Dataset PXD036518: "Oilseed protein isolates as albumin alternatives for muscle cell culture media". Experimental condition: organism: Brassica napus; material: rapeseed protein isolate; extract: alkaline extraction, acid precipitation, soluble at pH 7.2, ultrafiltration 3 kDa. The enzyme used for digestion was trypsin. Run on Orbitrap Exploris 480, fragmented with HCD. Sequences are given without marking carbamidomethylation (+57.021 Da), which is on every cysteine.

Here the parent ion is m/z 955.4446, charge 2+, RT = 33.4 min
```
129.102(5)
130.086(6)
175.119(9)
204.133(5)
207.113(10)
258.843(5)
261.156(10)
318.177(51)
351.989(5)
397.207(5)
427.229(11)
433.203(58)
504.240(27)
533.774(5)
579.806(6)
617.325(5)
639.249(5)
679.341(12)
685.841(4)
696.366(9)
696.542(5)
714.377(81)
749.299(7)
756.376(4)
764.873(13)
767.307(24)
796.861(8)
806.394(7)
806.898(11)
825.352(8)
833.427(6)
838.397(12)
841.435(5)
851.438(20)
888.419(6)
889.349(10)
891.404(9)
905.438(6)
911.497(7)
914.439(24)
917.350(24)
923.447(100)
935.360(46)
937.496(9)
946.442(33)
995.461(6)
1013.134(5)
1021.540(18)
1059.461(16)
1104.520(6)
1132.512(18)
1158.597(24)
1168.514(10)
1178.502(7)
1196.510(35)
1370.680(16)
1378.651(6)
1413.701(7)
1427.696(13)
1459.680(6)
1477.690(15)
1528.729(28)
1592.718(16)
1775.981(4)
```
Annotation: y1-H2O (129.10), y1-NH3 (130.09), y2 (204.13), a2 (207.11), y3 (261.16), y4 (318.18), int. PLAN(deam) (397.21), y5 (433.20), y6 (504.24), y12²⁺ (579.81), y7 (617.33), y14²⁺ (685.84), y8 (714.38), y16²⁺ (764.87), b15²⁺ (796.86), y17-CH4SO²⁺ (806.39), y17-CH4SO²⁺ iso1 (806.90), b8-CH4SO (825.35), y17²⁺ (838.40), y9 (851.44), b8 (889.35), precursor-CH4SO²⁺ (923.45), precursor-H2O²⁺ (946.44), b10-CH4SO (995.46), y11 (1021.54), b10 (1059.46), b11-CH4SO (1132.51), y12 (1158.60), a11 (1168.51), b11-H2O (1178.50), b11 (1196.51), y14 (1370.68), y15 (1427.70), b14-H2O (1459.68), b14 (1477.69), b15 (1592.72)
Candidate: AYM(ox)TGPDHGIHPLAN(deam)GGGK
Match confidence: 99%
Alternatives: none in contention
PTMs: oxidation on M3 and deamidation on N15
Mass error: -2.2 ppm
Backbone bonds with an ion: 14 of 18
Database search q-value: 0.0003